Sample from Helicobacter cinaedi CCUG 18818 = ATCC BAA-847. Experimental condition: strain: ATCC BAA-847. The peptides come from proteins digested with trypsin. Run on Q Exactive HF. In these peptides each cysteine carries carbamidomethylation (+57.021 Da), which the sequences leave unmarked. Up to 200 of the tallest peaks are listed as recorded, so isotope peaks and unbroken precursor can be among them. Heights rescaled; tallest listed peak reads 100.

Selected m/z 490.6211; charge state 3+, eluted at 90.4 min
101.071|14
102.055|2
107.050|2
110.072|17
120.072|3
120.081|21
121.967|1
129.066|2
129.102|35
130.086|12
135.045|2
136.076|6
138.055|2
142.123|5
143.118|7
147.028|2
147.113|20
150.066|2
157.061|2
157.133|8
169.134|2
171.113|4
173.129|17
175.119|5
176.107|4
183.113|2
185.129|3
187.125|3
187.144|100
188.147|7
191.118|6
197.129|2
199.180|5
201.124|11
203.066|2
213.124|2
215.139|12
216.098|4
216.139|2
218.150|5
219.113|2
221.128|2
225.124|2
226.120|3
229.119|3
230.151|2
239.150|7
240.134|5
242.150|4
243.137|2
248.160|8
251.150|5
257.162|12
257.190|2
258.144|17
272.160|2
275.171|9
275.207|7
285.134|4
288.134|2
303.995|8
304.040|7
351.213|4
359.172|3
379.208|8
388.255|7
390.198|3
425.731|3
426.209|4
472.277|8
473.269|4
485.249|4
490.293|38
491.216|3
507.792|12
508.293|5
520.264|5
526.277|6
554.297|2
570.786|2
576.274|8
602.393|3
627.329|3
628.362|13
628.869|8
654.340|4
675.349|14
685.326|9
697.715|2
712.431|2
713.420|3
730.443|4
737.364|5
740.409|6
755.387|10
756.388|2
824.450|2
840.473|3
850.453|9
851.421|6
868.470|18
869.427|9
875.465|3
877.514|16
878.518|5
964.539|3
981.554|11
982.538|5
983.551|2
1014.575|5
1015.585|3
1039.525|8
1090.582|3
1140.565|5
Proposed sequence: TLGALHFQTLIQK (99%)
Chemical formula: C68H112N18O18
Monoisotopic mass: 1468.8402 Da
Share of listed intensity explained: 56%
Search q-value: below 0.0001
Neutral mass: 1468.841 Da
Residues the ladder does not order: T1-L2, A4-L5, T9-L10
Annotation: 147.11 = y_1, 275.17 = y_2, 388.26 = y_3, 602.39 = y_5, 730.44 = y_6, 877.51 = y_7, 1014.58 = y_8, 507.79 = y_8²⁺, 628.36 = y_11²⁺, 215.14 = b_2, 272.16 = b_3, 740.41 = b_7, 868.47 = b_8, 129.10 = y_1-H2O, 130.09 = y_1-NH3, 257.16 = y_2-H2O, 258.14 = y_2-NH3, 712.43 = y_6-H2O, 713.42 = y_6-NH3, 197.13 = b_2-H2O, 850.45 = b_8-H2O, 425.73 = b_8-H2O²⁺, 187.14 = a_2, 840.47 = a_8, 129.07 = int(GA), 143.12 = int(LG-CO), 157.13 = int(AL-CO), 171.11 = int(LG), 185.13 = int(AL), 242.15 = int(IQ), 251.15 = int(LH), 285.13 = int(HF), 379.21 = int(GALH), 526.28 = int(LHFQ), 101.07 = Q immonium, 110.07 = H immonium, 120.08 = F immonium, 188.15 = a_2 M+1, 508.29 = y_8²⁺ M+1, 628.87 = y_11²⁺ M+1, 878.52 = y_7 M+1, 1015.59 = y_8 M+1